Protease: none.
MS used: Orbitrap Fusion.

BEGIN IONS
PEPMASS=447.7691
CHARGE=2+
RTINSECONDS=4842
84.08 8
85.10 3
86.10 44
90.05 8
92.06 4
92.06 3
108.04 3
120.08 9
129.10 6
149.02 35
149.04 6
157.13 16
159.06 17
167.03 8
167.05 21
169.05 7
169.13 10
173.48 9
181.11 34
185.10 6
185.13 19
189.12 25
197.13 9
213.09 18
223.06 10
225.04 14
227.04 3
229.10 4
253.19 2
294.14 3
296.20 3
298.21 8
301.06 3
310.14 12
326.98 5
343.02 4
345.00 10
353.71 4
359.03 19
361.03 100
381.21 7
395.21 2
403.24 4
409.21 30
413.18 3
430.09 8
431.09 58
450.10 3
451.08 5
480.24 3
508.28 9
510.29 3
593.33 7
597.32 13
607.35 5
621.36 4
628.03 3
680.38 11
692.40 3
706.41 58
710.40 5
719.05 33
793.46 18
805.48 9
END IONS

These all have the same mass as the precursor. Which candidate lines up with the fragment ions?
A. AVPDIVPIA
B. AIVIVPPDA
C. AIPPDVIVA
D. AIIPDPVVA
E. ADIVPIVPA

D
Matched fragment ions of the b and y series: 3 for A, 4 for B, 7 for C, 10 for D and 2 for E.

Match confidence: almost certain
Annotation:
| m/z | ion |
|---|---|
| 86.10 | Imm-L/I |
| 90.05 | y1 |
| 157.13 | a2 |
| 185.13 | b2 |
| 189.12 | y2 |
| 296.20 | internal PVV |
| 298.21 | b3 |
| 310.14 | internal PDP |
| 409.21 | internal PDPV |
| 508.28 | internal PDPVV |
| 510.29 | b5 |
| 597.32 | y6 |
| 607.35 | b6 |
| 692.40 | y7-H2O |
| 706.41 | b7 |
| 710.40 | y7 |
| 805.48 | b8 |